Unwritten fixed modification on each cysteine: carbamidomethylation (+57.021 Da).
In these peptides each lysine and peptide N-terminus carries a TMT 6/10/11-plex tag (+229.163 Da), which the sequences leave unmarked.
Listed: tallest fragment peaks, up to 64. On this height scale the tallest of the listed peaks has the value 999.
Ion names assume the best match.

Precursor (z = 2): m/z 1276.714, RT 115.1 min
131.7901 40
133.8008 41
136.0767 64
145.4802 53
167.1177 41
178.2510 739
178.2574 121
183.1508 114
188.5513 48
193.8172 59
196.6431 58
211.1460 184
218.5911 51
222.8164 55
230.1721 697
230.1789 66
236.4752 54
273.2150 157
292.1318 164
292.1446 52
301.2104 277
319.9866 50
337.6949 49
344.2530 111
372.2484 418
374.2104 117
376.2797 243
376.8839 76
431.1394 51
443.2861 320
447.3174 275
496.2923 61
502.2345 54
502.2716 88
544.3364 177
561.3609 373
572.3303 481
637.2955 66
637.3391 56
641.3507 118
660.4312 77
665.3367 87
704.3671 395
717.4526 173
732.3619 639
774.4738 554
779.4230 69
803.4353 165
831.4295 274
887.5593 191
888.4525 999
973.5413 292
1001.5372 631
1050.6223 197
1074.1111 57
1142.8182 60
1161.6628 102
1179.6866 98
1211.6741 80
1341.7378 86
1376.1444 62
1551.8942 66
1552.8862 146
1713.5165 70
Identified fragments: 376.2797 y1 +K | 447.3174 y2 +A | 561.3609 y3 +N | 660.4312 y4 +V | 717.4526 y5 +G | 774.4738 y6 +G | 887.5593 y7 +L | 1050.6223 y8 +Y | 1341.7378 y10 +YQ | 1551.8942 y12 +PL | 301.2104 b1 +A | 372.2484 b2 +A | 443.2861 b3 +A | 572.3303 b4 +E | 732.3619 b5 +C | 831.4295 b6 +V | 888.4525 b7 +G | 1001.5372 b8 +L | 1211.6741 b10 +PL | 544.3364 y3-NH3 | 1161.6628 y9-NH3 | 273.2150 a1 | 344.2530 a2 | 704.3671 a5 | 803.4353 a6 | 973.5413 a8 | 183.1508 internal LP-CO | 211.1460 internal LP | 292.1318 internal YQ | 374.2104 internal PLY | 502.2716 internal PLYQ | 665.3367 internal PLYQY | 136.0767 imm. Y | 230.1721 cleaved tag
Interpretation: AAAECVGLPLYQYLGGVNAK
How sure: 0.99
Modifications: only the fixed ones
Intensity explained: 78%
From protein: Enolase 2 (eno2, Q24MW5)
Species: Desulfitobacterium hafniense
Order taken from the database: P9-L10, Y11-Q12

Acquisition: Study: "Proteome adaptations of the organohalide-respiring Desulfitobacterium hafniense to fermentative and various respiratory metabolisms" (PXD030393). The material is from Desulfitobacterium hafniense DCB-2. Sample conditions: strain: DCB-2; material: cells; extract: OFF-Gel peptide fraction; fraction: 07. The enzyme used for digestion was trypsin. Acquisition details: instrument Orbitrap Fusion Lumos, fragmentation HCD.